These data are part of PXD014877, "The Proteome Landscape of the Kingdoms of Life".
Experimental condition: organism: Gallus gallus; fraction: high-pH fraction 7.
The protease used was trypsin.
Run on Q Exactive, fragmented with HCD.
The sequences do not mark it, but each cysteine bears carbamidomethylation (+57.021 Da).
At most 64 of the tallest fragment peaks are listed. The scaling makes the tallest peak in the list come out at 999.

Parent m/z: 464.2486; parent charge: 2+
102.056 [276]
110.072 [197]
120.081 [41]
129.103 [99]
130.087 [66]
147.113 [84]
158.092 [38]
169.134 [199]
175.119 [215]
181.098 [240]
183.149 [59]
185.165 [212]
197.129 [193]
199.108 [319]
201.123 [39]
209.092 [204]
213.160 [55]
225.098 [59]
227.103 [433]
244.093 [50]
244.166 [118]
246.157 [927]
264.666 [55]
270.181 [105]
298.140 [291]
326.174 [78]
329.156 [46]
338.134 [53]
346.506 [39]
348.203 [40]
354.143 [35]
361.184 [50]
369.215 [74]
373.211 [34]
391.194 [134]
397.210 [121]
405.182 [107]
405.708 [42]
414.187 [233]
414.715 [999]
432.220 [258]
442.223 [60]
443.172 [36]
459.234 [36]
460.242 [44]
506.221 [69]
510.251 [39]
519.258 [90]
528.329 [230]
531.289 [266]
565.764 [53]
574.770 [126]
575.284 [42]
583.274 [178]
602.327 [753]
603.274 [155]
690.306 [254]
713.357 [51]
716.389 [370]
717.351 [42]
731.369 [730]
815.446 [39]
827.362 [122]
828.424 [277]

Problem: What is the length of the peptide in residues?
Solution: Length: 9 residues.

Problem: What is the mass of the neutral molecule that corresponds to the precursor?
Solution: 926.483 Da [(m/z − 1.00728) × 2].

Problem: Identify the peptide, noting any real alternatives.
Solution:
- VPEAVADAR (0.99)

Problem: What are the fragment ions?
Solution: 175.12: y(1) | 246.16: y(2) | 361.18: y(3) | 432.22: y(4) | 531.29: y(5) | 602.33: y(6) | 731.37: y(7) | 828.42: y(8) | 414.72: y(8) 2+ | 197.13: b(2) | 326.17: b(3) | 397.21: b(4) | 158.09: y(1)-NH3 | 713.36: y(7)-H2O | 405.71: y(8)-H2O 2+ | 169.13: a(2) | 369.22: a(4) | 298.14: int. PEA | 583.27: int. PEAVAD | 102.06: imm E
Further peaks fit a co-eluting peptide: EPEPLHSPDSER [z=3] - 227.10: b(2) | 391.19: y(3) | 506.22: y(4) | 603.27: y(5) | 690.31: y(6) | 827.36: y(7)